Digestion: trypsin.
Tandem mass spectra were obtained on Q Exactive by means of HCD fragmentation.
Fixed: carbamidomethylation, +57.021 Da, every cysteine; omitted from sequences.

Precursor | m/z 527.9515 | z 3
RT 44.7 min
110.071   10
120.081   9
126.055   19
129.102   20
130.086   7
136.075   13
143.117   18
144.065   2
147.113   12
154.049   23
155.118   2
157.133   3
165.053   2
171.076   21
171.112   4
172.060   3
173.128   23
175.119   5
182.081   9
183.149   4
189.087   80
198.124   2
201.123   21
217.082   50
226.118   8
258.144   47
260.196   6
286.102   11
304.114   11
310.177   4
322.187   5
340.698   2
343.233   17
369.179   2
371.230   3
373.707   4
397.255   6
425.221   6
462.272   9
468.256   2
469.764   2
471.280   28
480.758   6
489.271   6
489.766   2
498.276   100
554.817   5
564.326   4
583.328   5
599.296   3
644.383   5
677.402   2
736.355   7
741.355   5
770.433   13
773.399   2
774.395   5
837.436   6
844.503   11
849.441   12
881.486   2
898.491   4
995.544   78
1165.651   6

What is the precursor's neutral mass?
Mass (neutral) 1580.833 Da, computed as (m/z − 1.00728) × 3.

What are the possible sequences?
SESLGIPQK(+114.04)MHLK [99%]

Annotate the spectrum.
y7++	498.276
a2	189.087
y7	995.544
b2	217.082
int(SLG)	258.144
int(SL-CO)	173.128
int(SL)	201.123
y1-H2O	129.102
int(LG-CO)	143.117
y5	770.433
int(PQK(+114.04)MHL)	849.441
y1	147.113
b3-H2O	286.102
b3	304.114
imm H	110.071
int(PQ)	226.118
int(PQK(+114.04)MH)	736.355
y1-NH3	130.086
y3	397.255
y9	1165.651
y2	260.196
y9++	583.328
y8++	554.817
y6	898.491
int(LG)	171.112
int(SLGI)	371.230
int(PQK(+114.04)M)	599.296
int(PQ-CO)	198.124
int(PQK(+114.04))	468.256
y7-NH3++	489.766

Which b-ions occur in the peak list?
b2 and b3.